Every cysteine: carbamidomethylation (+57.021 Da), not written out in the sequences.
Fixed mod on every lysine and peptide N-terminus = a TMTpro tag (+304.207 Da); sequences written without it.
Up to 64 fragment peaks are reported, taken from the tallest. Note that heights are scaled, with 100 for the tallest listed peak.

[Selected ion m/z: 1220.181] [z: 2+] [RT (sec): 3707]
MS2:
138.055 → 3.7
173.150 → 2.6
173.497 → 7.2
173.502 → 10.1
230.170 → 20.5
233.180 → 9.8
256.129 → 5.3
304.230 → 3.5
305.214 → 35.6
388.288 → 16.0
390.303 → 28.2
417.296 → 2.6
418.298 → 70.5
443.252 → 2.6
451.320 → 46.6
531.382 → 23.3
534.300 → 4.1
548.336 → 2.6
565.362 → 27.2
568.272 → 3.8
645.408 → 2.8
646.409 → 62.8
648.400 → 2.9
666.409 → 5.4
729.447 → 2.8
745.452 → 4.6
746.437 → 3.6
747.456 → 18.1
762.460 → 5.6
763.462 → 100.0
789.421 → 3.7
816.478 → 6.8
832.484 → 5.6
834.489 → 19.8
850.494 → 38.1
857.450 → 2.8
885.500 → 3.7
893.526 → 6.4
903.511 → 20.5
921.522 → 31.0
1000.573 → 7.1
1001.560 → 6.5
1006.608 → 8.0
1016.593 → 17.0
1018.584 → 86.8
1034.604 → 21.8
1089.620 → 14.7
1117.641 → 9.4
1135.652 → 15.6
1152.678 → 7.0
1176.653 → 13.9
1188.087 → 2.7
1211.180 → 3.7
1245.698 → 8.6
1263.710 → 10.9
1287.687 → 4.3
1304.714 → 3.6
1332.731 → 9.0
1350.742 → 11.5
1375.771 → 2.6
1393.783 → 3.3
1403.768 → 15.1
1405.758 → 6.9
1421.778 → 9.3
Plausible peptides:
1) ILDTSSLTQSAPASPTNK | 0.99
Elemental formula: C93[13C]14H181N23[15N]4O36
Backbone bonds with an ion: 16 of 17
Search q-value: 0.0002
Protein match: Regulatory associated protein of MTOR, complex 1 (Rptor, D3ZDU2)
Protein positions: 868-885
Taxon: Rattus norvegicus
Precursor neutral mass: 2438.347 Da
Order not fixed by the main ion series: P12-A13
Peaks accounted for: {"internal-SAP": 256.129, "whole tag": 305.214, "a1": 390.303, "b1": 418.298, "y1": 451.320, "b2": 531.382, "y2-NH3": 548.336, "y2": 565.362, "internal-PASPTN": 568.272, "b3": 646.409, "y3-H2O": 648.400, "y3": 666.409, "b4-H2O": 729.447, "y4-H2O": 745.452, "y4-NH3": 746.437, "b4": 747.456, "y4": 763.462, "b5-H2O": 816.478, "y5-H2O": 832.484, "b5": 834.489, "y5": 850.494, "a6": 893.526, "b6-H2O": 903.511, "b6": 921.522, "y7-H2O": 1000.573, "y7-NH3": 1001.560, "a7": 1006.608, "b7-H2O": 1016.593, "y7": 1018.584, "b7": 1034.604, "y8": 1089.620, "b8-H2O": 1117.641, "b8": 1135.652, "y9": 1176.653, "precursor-H2O^2": 1211.180, "b9-H2O": 1245.698, "b9": 1263.710, "y10-NH3": 1287.687, "y10": 1304.714, "b10-H2O": 1332.731, "b10": 1350.742, "a11": 1393.783, "b11-H2O": 1403.768, "y11": 1405.758, "b11": 1421.778}

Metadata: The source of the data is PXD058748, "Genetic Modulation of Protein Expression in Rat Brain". Species: Rattus norvegicus. Conditions of this sample: material: whole brain. The digest was prepared with trypsin. Spectra from Orbitrap Fusion, fragmentation method HCD.